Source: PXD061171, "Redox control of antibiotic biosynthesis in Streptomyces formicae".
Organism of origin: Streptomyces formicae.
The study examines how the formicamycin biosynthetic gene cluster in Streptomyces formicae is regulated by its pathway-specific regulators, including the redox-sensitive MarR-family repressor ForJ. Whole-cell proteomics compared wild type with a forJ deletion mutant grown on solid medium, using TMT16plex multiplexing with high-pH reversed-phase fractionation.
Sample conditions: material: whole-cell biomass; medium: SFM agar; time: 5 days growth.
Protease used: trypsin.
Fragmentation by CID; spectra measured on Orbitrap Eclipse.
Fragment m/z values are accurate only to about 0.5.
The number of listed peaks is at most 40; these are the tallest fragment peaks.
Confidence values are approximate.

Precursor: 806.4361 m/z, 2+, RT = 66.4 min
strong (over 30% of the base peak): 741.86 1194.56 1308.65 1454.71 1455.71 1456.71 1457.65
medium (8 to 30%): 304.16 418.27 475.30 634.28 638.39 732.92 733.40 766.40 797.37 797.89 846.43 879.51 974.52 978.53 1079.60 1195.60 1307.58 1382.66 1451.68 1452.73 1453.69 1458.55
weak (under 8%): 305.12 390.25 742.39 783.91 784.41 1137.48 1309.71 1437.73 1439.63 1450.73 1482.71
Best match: [+304.2071]-LGYQIVTNDRE (99%)
Modifications: a TMTpro tag on the N-terminus
Elemental formula: C64[13C]7H115N17[15N]2O23
Monoisotopic mass: 1610.8589 Da
Precursor error: -0.8 ppm
Share of listed intensity explained: 47%
Backbone bonds with an ion: 9 of 10
Species: Streptomyces formicae
Termini: one end was not made by the enzyme
Residues the ladder does not order: N8-D9
Matched peaks: 1194.56 -> y10, 1308.65 -> b9, 978.53 -> b6, 732.92 -> b10^2, 879.51 -> b5, 766.40 -> b4, 418.27 -> b1, 634.28 -> y5, 304.16 -> y2, 638.39 -> b3, 846.43 -> y7, 797.37 -> p-H2O^2, 974.52 -> y8, 1079.60 -> b7, 1195.60 -> y10 13C, 733.40 -> y6, 475.30 -> b2, 1309.71 -> b9 13C, 390.25 -> a1, 1137.48 -> y9